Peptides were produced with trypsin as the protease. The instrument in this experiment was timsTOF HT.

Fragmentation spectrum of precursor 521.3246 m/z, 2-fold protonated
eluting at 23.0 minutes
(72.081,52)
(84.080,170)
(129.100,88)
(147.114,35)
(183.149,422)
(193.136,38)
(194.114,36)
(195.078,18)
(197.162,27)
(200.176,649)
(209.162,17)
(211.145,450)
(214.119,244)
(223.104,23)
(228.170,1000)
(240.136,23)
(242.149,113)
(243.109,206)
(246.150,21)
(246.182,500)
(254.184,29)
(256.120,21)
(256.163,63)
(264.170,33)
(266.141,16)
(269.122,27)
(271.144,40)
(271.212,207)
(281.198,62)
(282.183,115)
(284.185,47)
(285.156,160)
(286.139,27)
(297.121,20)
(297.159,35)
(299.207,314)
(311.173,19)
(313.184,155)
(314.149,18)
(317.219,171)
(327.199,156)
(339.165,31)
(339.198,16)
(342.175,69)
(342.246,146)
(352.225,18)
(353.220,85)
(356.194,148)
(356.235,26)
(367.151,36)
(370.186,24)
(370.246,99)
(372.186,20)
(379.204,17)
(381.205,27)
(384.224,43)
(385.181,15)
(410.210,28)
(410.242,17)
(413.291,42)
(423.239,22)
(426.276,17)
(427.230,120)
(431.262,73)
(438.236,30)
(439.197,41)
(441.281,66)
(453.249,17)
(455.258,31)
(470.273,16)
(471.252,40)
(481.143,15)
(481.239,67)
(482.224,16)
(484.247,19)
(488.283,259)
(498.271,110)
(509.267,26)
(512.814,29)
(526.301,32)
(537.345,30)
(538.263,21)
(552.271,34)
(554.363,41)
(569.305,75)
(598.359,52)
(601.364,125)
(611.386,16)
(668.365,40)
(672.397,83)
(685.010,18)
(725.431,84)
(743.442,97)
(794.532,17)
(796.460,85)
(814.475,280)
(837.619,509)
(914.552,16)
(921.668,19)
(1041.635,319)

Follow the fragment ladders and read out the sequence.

Precursor record: m/z 521.3246 | charge 2+ | neutral mass 1040.635 Da.

Stepping through the y ions from the C-terminus, beginning from water plus a proton (19.018):
y1 147.114: +128.096 = K
y2 246.182: +99.068 = V
y3 317.219: +71.037 = A
y4 431.262: +114.043 = N
y5 488.283: +57.021 = G
y6 601.364: +113.081 = L/I
y7 672.397: +71.033 = A
y8 743.442: +71.045 = A
y9 814.475: +71.033 = A
Interval from the last y ion to the full peptide (MH+): 227.17 = a gap (could be K + V, in either order)

b ions, from the N-terminus, starting at a proton (1.007):
b2 228.170: +227.163 = a gap (could be K + V, in either order)
b3 299.207: +71.037 = A
b4 370.246: +71.039 = A
b5 441.281: +71.035 = A
b6 554.363: +113.082 = L/I
b7 611.386: +57.023 = G
b8 725.431: +114.045 = N
b9 796.460: +71.029 = A
Final b -> MH+ less water: 227.17 = a gap (could be K + V, in either order)

So far the sequence reads <227.163>AAALGNAVK, with masses in place of the unread parts. I and L are not distinguished.

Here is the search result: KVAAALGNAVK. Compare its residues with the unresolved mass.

KV weighs 227.163, for the gap of 227.163.
The whole peptide comes to 1040.634 Da, against 1040.635 measured.

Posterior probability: 99%
Assigned peaks:
m/z 147.114: y1
m/z 246.182: y2
m/z 317.219: y3
m/z 431.262: y4
m/z 488.283: y5
m/z 601.364: y6
m/z 672.397: y7
m/z 743.442: y8
m/z 814.475: y9
m/z 228.170: b2
m/z 299.207: b3
m/z 370.246: b4
m/z 441.281: b5
m/z 554.363: b6
m/z 611.386: b7
m/z 725.431: b8
m/z 796.460: b9
m/z 471.252: y5-NH3
m/z 211.145: b2-NH3
m/z 281.198: b3-H2O
m/z 282.183: b3-NH3
m/z 353.220: b4-NH3
m/z 537.345: b6-NH3
m/z 200.176: a2
m/z 271.212: a3
m/z 512.814: prec-NH3²⁺
m/z 1041.635: prec
m/z 214.119: AAA internal
m/z 242.149: VAA internal
m/z 243.109: GNA internal
m/z 256.163: AAL internal
m/z 285.156: LGN internal
m/z 313.184: VAAA internal
m/z 342.175: GNAV internal
m/z 356.194: ALGN internal
m/z 72.081: immonium V
m/z 84.080: immonium K-NH3